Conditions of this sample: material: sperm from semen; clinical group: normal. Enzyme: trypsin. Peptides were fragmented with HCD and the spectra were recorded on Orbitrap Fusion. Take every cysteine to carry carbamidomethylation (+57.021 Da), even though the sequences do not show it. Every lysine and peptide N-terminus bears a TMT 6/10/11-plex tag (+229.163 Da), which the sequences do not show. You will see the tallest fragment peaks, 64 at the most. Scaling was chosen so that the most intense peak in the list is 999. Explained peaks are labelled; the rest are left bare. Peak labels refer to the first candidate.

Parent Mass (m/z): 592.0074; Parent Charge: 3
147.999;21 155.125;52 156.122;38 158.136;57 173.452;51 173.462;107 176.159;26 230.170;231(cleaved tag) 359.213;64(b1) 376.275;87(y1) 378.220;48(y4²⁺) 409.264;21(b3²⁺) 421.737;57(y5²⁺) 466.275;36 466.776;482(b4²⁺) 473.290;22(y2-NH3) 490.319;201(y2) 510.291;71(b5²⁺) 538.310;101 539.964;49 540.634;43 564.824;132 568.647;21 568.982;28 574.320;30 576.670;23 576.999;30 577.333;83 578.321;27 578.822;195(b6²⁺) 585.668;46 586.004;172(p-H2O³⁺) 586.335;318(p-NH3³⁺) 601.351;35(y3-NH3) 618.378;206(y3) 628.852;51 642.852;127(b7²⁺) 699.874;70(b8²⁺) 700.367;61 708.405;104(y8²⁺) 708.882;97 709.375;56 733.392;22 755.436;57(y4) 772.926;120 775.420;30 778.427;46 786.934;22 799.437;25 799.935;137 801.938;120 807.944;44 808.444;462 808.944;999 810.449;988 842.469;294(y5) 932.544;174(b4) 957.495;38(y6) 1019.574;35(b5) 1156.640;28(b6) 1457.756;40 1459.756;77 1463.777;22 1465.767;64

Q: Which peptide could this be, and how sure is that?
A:
1. ETKN[+0.9840]SHQNK | 99%

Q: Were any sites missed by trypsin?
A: No cut occurred after K3, so the count is 1.

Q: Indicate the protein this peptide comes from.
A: Semenogelin-2 (SEMG2, Q02383), residues 209 to 217 (not unique: other genes encoding it, 1).

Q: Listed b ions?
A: b1, b3, b4, b5, b6, b7 and b8.

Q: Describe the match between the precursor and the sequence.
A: Computed m/z 592.0069, giving +0.8 ppm error.